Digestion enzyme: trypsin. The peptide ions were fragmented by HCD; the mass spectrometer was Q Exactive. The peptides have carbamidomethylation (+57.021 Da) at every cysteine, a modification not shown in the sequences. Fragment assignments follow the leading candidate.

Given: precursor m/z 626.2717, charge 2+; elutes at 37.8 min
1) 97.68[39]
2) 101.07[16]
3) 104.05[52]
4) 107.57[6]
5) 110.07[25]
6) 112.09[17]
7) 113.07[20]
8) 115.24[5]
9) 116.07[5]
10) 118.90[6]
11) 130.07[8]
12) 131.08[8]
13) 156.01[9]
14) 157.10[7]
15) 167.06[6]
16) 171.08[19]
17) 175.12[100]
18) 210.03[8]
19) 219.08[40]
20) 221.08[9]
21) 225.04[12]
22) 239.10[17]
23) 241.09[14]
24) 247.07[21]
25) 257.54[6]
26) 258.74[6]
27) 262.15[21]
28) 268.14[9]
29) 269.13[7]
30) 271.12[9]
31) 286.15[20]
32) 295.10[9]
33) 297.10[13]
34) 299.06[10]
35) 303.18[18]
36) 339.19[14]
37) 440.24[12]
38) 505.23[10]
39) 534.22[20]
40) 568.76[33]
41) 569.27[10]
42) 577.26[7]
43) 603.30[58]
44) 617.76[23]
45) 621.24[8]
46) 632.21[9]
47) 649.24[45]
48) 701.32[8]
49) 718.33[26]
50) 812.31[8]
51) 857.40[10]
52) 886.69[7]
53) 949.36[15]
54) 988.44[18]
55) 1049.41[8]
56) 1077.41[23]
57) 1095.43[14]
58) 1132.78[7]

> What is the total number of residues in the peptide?
It has 9 residues.

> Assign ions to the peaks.
101.07 [immonium Q]; 104.05 [immonium M]; 110.07 [immonium H]; 112.09 [immonium R-NH3]; 175.12 [y1]; 219.08 [a2]; 247.07 [b2]; 286.15 [y2-NH3]; 303.18 [y2]; 440.24 [y3]; 534.22 [b4]; 568.76 [y8++]; 603.30 [y4]; 617.76 [prec-NH3++]; 632.21 [b5-NH3]; 649.24 [b5]; 718.33 [y5]; 812.31 [b6]; 857.40 [y6-NH3]; 949.36 [b7]; 988.44 [y7-NH3]; 1077.41 [b8]

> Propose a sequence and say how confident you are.
DMMRDYHQR (99%)